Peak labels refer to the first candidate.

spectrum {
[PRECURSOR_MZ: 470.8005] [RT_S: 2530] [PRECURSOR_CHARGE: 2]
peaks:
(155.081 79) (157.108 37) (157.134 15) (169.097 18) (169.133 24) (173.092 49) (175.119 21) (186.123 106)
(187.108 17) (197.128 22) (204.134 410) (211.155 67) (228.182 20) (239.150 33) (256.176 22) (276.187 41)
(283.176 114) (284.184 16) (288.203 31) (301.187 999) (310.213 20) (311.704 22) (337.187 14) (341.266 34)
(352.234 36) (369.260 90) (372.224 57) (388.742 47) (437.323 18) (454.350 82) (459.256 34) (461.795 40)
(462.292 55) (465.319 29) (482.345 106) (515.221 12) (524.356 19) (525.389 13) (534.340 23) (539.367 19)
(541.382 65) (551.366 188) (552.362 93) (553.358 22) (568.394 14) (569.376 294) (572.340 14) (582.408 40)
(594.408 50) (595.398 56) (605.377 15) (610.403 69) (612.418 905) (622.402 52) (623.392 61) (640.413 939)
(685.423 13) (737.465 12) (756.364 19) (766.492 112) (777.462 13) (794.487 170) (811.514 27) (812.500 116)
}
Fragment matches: PG internal = 155.081, AP internal = 169.097, y2-H2O+ = 186.123, y2-NH3+ = 187.108, y2+ = 204.134, a2+ = 228.182, b2-NH3+ = 239.150, b2+ = 256.176, b5-H2O++ = 276.187, y3-H2O+ = 283.176, y3+ = 301.187, b6-H2O++ = 311.704, a3+ = 341.266, b3-NH3+ = 352.234, b3+ = 369.260, y4+ = 372.224, b8-H2O++ = 388.742, a4+ = 454.350, y5+ = 459.256, p-H2O++ = 461.795, p-NH3++ = 462.292, b4-NH3+ = 465.319, b4+ = 482.345, a5+ = 541.382, b5-H2O+ = 551.366, b5+ = 569.376, y6+ = 572.340, a6+ = 612.418, b6-H2O+ = 622.402, b6-NH3+ = 623.392, b6+ = 640.413, y7+ = 685.423, b7+ = 737.465, a8+ = 766.492, b8-NH3+ = 777.462, b8+ = 794.487
First choice: RVLISAPGK - 99%
Molecular formula: C42H77N13O11
Theoretical neutral mass: 939.5866 Da
Bonds covered: 7 of 8
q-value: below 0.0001
Source protein: Glyceraldehyde-3-phosphate dehydrogenase (gap-1, Q5LVK0)
Species: Ruegeria pomeroyi
Observed mass: 939.586 Da
Order not shown by the fragments: R1-V2

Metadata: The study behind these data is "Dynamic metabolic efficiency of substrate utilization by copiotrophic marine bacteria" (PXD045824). The study's record names Alteromonas macleodii and Ruegeria pomeroyi DSS-3. Proteins were proteolysed with trypsin. The instrument was Orbitrap Fusion.